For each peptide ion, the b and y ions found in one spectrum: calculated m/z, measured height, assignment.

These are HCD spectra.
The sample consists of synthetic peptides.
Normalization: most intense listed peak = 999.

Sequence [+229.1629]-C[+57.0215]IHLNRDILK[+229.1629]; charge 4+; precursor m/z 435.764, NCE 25
320.676 315 b3++
376.276 368 y1+
380.204 315 b7+++
390.201 105 b1+
413.257 158 y8+++
417.899 105 b8+++
455.594 53 b9+++
489.360 158 y2+
494.311 368 y6++
503.285 210 b2+
550.853 999 y7++
569.803 105 b7++
602.444 53 y3+
619.383 158 y8++
626.345 105 b8++

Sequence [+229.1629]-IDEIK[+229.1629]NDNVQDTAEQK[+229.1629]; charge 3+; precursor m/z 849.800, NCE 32
343.254 130 b1+
376.276 210 y1+
458.281 290 b2+
504.334 240 y2+
529.337 90 b5++
586.358 70 b6++
587.324 140 b3+
633.377 170 y3+
643.871 999 b7++
700.408 110 b4+
700.893 480 b8++
704.414 180 y4+
750.427 320 b9++
805.462 470 y5+
814.456 260 b10++
871.970 559 b11++
920.489 210 y6+
922.494 150 b12++
924.497 80 y12++
958.012 100 b13++
981.039 90 y13++
1022.534 170 b14++
1045.560 180 y14++
1048.547 210 y7+
1086.563 60 b15++
1103.074 140 y15++
1147.616 70 y8+
1261.659 280 y9+
1286.736 40 b7+
1376.686 30 y10+
1490.728 60 y11+
1499.847 20 b9+
1742.932 20 b11+

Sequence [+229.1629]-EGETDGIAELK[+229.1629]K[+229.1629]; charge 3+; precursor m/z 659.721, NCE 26
359.213 100 b1+
367.270 30 y2++
376.276 120 y1+
423.812 320 y3++
488.334 90 y4++
523.852 120 y5++
545.277 110 b3+
608.905 999 y7++
646.325 40 b4+
666.419 40 y8++
716.942 160 y9++
733.534 80 y2+
761.352 470 b5+
801.443 170 b11++
809.974 230 y11++
818.373 90 b6+
846.618 40 y3+
931.457 70 b7+
1002.494 70 b8+
1046.697 30 y5+
1131.537 130 b9+

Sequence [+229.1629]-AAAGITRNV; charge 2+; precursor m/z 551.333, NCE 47
118.086 20 y1+
232.129 60 y2+
301.207 270 b1+
372.244 240 b2+
388.230 50 y3+
435.772 80 b7++
443.282 280 b3+
489.278 30 y4+
492.793 20 b8++
500.303 999 b4+
602.362 10 y5+
613.387 340 b5+
659.383 50 y6+
714.435 90 b6+
730.421 70 y7+
801.458 70 y8+

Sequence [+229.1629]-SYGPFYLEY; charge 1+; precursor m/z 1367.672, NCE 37
182.081 10 y1+
317.202 979 b1+
480.266 719 b2+
537.287 999 b3+
634.340 170 b4+
781.408 729 b5+
944.472 370 b6+
1057.556 90 b7+
1186.598 40 b8+

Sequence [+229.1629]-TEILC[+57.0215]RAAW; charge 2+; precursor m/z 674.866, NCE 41
205.097 250 y1+
276.134 90 y2+
331.218 170 b1+
460.260 769 b2+
501.784 250 b6++
503.272 90 y4+
537.302 30 b7++
572.821 50 b8++
573.345 999 b3+
663.303 110 y5+
686.429 719 b4+
776.387 130 y6+
846.459 220 b5+
889.471 300 y7+
1018.514 140 y8+

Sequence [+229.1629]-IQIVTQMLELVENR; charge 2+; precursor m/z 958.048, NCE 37
175.119 390 y1+
289.162 450 y2+
343.254 759 b1+
418.204 100 y3+
471.313 999 b2+
517.273 80 y4+
584.397 559 b3+
630.357 340 y5+
683.465 460 b4+
759.400 100 y6+
784.513 180 b5+
872.484 140 y7+
912.572 300 b6+
1003.524 160 y8+
1043.612 240 b7+
1131.583 130 y9+
1156.696 110 b8+
1232.630 589 y10+
1285.739 190 b9+
1331.699 460 y11+
1398.823 70 b10+
1444.783 250 y12+
1497.891 30 b11+
1572.841 370 y13+
1626.934 30 b12+
1740.977 50 b13+

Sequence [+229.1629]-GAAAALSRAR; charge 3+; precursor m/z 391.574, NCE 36
175.119 999 y1+
245.148 70 y4++
246.156 120 y2+
287.192 40 b1+
337.209 60 y6++
358.229 280 b2+
372.727 50 y7++
402.257 40 y3+
408.246 90 y8++
429.266 739 b3+
443.764 70 y9++
464.282 110 b8++
489.289 110 y4+
500.303 779 b4+
571.340 440 b5+
602.373 70 y5+
673.410 40 y6+
684.424 90 b6+
744.448 50 y7+
815.485 50 y8+

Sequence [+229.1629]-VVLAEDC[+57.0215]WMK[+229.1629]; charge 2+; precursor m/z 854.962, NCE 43
329.239 999 b1+
376.276 410 y1+
428.307 719 b2+
507.316 250 y2+
541.391 420 b3+
612.428 210 b4+
693.396 90 y3+
741.471 70 b5+
853.426 150 y4+
856.498 180 b6+
968.453 60 y5+
1016.528 70 b7+
1097.496 40 y6+
1168.533 50 y7+
1202.608 20 b8+
1281.617 30 y8+
1380.685 20 y9+

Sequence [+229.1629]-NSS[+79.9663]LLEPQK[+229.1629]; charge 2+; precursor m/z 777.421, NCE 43
344.213 579 b1+
376.276 599 y1+
431.245 220 b2+
504.334 130 y2+
601.387 999 y3+
730.430 80 y4+
843.514 50 y5+

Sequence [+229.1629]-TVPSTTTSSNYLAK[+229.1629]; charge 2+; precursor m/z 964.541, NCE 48
331.218 999 b1+
376.276 190 y1+
430.286 300 b2+
447.313 150 y2+
560.397 60 y3+
614.371 50 b4+
715.419 30 b5+
723.460 20 y4+
816.466 10 b6+

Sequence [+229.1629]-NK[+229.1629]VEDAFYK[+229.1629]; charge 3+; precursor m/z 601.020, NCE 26
344.213 20 b1+
351.239 60 b2++
376.276 80 y1+
400.773 90 b3++
465.295 190 b4++
522.808 999 b5++
539.339 140 y2+
558.327 190 b6++
631.861 190 b7++
686.407 100 y3+
713.393 60 b8++
729.424 40 y8++
757.445 430 y4+
872.472 90 y5+
1001.514 60 y6+
1044.609 10 b5+
1100.583 20 y7+

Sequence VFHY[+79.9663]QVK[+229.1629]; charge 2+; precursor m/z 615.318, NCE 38
376.276 639 y1+
384.203 370 b3+
475.344 260 y2+
492.249 999 y5++
565.784 260 y6++
603.403 360 y3+
627.233 90 b4+
755.291 50 b5+
846.432 529 y4+
854.360 40 b6+
983.491 60 y5+